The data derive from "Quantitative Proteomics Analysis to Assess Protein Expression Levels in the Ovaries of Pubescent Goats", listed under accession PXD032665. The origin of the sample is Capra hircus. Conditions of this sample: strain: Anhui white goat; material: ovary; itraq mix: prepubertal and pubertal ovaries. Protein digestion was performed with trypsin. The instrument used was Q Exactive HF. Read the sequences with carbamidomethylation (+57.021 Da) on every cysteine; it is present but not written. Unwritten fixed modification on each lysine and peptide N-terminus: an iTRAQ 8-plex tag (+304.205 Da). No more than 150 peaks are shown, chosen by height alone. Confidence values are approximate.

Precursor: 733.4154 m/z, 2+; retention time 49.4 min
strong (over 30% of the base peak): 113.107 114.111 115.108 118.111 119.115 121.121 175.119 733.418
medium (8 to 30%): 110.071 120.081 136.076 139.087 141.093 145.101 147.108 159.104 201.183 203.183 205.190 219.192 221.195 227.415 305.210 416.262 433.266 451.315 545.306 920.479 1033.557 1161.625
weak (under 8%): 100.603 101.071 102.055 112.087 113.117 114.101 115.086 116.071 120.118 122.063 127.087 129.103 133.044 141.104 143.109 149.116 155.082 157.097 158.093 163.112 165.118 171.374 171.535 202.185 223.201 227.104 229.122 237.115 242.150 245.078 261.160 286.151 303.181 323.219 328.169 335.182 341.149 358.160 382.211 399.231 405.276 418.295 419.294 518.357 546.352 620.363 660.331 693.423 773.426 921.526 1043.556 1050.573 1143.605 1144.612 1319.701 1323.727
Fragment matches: 175.12 -> y1; 303.18 -> y2; 416.26 -> y3; 545.31 -> y4; 660.33 -> y5; 773.43 -> y6; 920.48 -> y7; 1033.56 -> y8; 433.27 -> b1; 546.35 -> b2; 693.42 -> b3; 921.53 -> b5; 1050.57 -> b6; 158.09 -> y1-17; 286.15 -> y2-17; 399.23 -> y3-17; 405.28 -> a1; 518.36 -> a2; 733.42 -> prec(2+); 358.16 -> int(LDE); 101.07 -> immonium Q; 102.06 -> immonium E; 112.09 -> immonium R-17; 305.21 -> intact tag; 113.11 -> reporter; 113.12 -> reporter; 114.11 -> reporter; 115.11 -> reporter; 118.11 -> reporter; 119.12 -> reporter; 120.12 -> reporter; 121.12 -> reporter
Shortlist:
#1 QLFLDELQR | confident
Calculated mass: 1464.8243 Da
Explained intensity: 63%
Bond coverage: 8 of 8
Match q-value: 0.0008
Observed mass: 1464.816 Da